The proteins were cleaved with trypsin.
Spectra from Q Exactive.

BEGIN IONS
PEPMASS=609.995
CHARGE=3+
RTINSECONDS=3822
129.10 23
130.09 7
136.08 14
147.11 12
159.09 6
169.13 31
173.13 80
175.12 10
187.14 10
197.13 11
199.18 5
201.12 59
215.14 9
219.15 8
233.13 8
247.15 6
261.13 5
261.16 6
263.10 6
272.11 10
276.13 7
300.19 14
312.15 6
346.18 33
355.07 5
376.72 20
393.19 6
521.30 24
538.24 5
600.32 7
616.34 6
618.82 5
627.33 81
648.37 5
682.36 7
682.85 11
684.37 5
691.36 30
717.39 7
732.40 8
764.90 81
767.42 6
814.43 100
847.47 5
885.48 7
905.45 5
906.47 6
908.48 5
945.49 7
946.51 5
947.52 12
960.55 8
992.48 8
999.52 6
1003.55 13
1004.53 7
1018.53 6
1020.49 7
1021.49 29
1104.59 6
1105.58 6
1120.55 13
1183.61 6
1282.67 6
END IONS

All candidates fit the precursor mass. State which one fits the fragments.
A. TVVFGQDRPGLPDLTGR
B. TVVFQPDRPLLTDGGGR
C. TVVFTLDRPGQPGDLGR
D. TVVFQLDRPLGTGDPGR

Option B.

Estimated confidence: 99%
Matched peaks:
y1 +R: 175.12
y4 +GGG: 346.18
y9: 885.48
y10++ +R: 521.30
y12++ +PD: 627.33
y13++ +Q: 691.36
y14++ +F: 764.90
y15++ +V: 814.43
b2 +TV: 201.12
b3 +V: 300.19
y12-NH3++: 618.82
y13-H2O++: 682.36
y13-NH3++: 682.85
a2: 173.13
internal LT-CO: 187.14
internal LT-H2O: 197.13
internal LT: 215.14
internal VF-CO: 219.15
internal VF: 247.15
internal FQ: 276.13